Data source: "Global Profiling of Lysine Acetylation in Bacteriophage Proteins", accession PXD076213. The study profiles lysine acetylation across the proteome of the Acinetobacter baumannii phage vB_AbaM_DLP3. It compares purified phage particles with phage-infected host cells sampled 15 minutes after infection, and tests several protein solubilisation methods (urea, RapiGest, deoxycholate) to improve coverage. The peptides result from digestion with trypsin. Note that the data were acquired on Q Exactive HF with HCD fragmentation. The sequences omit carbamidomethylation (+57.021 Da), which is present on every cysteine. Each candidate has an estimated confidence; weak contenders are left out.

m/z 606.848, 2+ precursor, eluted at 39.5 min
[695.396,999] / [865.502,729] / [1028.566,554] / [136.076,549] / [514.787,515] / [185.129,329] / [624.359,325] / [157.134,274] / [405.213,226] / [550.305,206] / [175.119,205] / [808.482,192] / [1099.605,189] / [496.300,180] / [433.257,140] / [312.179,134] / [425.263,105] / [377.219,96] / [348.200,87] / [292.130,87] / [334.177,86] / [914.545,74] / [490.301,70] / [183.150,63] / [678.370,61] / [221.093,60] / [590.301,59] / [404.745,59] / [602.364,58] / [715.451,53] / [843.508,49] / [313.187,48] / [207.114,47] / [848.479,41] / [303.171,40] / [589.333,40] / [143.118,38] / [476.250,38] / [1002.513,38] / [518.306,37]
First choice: IAYGIAQALHR
ID confidence: confident
Not ruled out: none close
Modified residues: none
Theoretical neutral mass: 1211.6775 Da
Intensity explained: 91%
Observed mass: 1211.681 Da
Peptide ends: one end was not made by the enzyme
Residues whose order the peaks leave open: none
Ions assigned:
m/z 175.119: y1
m/z 312.179: y2
m/z 425.263: y3
m/z 496.300: y4
m/z 624.359: y5
m/z 695.396: y6
m/z 348.200: y6^2+
m/z 808.482: y7
m/z 404.745: y7^2+
m/z 865.502: y8
m/z 433.257: y8^2+
m/z 1028.566: y9
m/z 514.787: y9^2+
m/z 1099.605: y10
m/z 550.305: y10^2+
m/z 185.129: b2
m/z 405.213: b4
m/z 589.333: b6
m/z 678.370: y6-NH3
m/z 848.479: y8-NH3
m/z 157.134: a2
m/z 377.219: a4
m/z 221.093: internal YG
m/z 292.130: internal AYG
m/z 313.187: internal IAQ
m/z 334.177: internal YGI
m/z 136.076: immonium Y